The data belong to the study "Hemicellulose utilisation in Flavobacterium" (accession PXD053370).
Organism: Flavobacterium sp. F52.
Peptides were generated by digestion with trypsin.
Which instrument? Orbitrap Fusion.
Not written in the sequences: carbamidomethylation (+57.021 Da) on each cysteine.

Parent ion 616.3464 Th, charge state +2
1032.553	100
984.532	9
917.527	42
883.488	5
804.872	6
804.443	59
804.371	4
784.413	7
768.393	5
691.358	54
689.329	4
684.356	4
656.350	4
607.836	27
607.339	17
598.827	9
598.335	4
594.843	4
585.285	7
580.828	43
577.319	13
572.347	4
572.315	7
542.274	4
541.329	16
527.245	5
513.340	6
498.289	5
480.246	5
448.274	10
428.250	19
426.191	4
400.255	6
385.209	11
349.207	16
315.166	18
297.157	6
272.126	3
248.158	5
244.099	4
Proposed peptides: {"AKDLLNEVTTK": 0.99}
PTMs: none; Calculated monoisotopic mass: 1230.6820 Da; Precursor mass error: -3.0 ppm; Share of listed intensity explained: 84%; Bond coverage: 9 of 10; Observed mass: 1230.678 Da; Residues whose order the peaks leave open: T10-K11
Peaks accounted for:
248.158  y2
297.157  b3-H2O
315.166  b3
349.207  y3
400.255  a4
428.250  b4
448.274  y4
513.340  a5
541.329  b5
572.315  y10-NH3²⁺
577.319  y5
580.828  y10²⁺
607.339  precursor-H2O²⁺
607.836  precursor-NH3²⁺
691.358  y6
784.413  b7
804.443  y7
883.488  b8
917.527  y8
984.532  b9
1032.553  y9